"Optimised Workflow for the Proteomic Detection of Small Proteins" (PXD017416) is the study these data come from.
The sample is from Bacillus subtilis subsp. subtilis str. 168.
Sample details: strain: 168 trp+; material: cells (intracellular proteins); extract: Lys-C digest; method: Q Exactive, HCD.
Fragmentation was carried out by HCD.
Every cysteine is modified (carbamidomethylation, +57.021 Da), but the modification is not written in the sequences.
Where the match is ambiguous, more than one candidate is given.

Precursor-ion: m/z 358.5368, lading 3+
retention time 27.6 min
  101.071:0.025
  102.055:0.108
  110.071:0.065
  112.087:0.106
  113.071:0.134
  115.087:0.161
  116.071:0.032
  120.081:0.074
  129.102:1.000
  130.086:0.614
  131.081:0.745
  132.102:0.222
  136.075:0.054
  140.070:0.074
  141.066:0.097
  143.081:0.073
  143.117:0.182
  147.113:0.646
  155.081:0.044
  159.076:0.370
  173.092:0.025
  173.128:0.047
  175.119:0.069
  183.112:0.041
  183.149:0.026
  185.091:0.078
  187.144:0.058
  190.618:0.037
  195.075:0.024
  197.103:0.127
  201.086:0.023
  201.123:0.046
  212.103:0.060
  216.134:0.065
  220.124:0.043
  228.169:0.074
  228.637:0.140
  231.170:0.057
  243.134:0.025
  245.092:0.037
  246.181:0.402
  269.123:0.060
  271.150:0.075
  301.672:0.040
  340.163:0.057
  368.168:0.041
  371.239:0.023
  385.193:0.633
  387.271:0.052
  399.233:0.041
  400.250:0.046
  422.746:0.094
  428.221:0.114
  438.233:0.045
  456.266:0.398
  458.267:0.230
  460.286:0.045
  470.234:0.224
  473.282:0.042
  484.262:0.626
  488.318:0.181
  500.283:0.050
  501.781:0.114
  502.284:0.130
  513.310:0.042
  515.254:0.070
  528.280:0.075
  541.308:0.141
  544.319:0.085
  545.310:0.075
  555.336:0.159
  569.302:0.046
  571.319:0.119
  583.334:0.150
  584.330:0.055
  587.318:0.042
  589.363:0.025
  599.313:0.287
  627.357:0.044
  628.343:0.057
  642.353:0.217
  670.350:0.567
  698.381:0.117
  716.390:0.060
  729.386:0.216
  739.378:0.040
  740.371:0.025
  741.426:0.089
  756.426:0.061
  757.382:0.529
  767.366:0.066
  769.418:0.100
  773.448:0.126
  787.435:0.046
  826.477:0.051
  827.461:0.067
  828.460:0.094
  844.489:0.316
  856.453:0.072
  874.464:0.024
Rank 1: ASAAERLEVK [high]
Mods: none
Precursor error: +0.8 ppm
Explained intensity: 39%
Backbone bonds with an ion: 6 of 9
Protein: Large ribosomal subunit protein bL33B (rpmGB, Q06798)
Location: 24-33
Neutral mass: 1072.589 Da
Cleavage: one end was not made by the enzyme
Order not fixed by the main ion series: E5-E8
Peak annotations:
- y1 +K, 147.113
- y2 +V, 246.181
- y6, 773.448
- y7 +A, 844.489
- y7++, 422.746
- y8++ +A, 458.267
- y9++ +S, 501.781
- b2 +AS, 159.076
- y1-H2O, 129.102
- y1-NH3, 130.086
- y2-H2O, 228.169
- y6-NH3, 756.426
- y7-H2O, 826.477
- y7-NH3, 827.461
- b2-H2O, 141.066
- b3-H2O, 212.103
- a2, 131.081
- internal ERL, 399.233
- internal ERLE, 528.280
- imm(E), 102.055
- imm(R-NH3), 112.087
- y9++ M+1, 502.284